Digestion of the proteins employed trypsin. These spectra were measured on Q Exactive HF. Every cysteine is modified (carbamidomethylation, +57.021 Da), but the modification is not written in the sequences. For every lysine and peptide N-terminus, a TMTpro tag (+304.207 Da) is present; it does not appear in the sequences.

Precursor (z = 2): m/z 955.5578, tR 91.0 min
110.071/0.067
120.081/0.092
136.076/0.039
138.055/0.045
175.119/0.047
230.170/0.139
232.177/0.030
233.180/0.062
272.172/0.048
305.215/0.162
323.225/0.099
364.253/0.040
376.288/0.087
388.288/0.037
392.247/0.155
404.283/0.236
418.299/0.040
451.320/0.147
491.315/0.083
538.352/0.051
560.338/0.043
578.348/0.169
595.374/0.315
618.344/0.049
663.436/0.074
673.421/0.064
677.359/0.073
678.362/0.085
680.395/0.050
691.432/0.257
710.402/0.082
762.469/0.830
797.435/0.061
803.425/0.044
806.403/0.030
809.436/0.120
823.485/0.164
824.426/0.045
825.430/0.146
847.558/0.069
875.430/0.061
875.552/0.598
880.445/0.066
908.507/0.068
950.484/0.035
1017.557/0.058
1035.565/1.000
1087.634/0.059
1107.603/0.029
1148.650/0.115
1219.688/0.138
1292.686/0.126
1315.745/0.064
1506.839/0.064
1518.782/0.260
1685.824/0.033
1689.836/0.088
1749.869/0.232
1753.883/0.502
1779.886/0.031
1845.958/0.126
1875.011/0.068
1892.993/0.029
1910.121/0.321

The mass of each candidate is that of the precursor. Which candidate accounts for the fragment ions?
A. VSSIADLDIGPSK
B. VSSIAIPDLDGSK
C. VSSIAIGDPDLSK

Result: B, VSSIAIPDLDGSK. b and y ions matched in the spectrum: 11 for A, 17 for B and 13 for C.

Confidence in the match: 0.99
Assigned peaks: whole tag at 305.215; a1 at 376.288; b1 at 404.283; y1 at 451.320; b2 at 491.315; y2 at 538.352; b3-H2O at 560.338; b3 at 578.348; y3 at 595.374; a4 at 663.436; b4-H2O at 673.421; b4 at 691.432; y4 at 710.402; b5 at 762.469; y5 at 823.485; a6 at 847.558; b6 at 875.552; y7-H2O at 1017.557; y7 at 1035.565; b8 at 1087.634; y8 at 1148.650; y9 at 1219.688; b10 at 1315.745; y12 at 1506.839; parent at 1910.121